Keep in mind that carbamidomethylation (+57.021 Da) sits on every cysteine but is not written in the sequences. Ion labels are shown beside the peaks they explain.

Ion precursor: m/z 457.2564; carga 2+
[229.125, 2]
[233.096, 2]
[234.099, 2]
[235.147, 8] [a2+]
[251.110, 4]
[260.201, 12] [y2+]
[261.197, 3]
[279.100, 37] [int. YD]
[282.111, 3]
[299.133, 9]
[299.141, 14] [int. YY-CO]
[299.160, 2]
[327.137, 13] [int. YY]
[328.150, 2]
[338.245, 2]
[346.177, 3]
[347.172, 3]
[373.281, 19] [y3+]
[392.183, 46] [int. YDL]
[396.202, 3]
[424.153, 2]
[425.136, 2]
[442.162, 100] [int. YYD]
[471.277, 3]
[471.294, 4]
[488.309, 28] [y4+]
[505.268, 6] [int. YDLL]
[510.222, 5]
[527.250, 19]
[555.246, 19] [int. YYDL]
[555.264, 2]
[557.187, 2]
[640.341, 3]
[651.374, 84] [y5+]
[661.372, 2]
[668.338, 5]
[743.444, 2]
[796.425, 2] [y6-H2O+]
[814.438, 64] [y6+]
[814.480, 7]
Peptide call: VYYDLLK
Assignment confidence: firm, 99%
Modified residues: none
Calculated mass: 912.4957 Da
Share of listed intensity explained: 82%
Bonds covered: 5 of 6
Order not shown by the fragments: L6-K7

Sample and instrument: Cleaved with trypsin. Recorded on timsTOF Pro.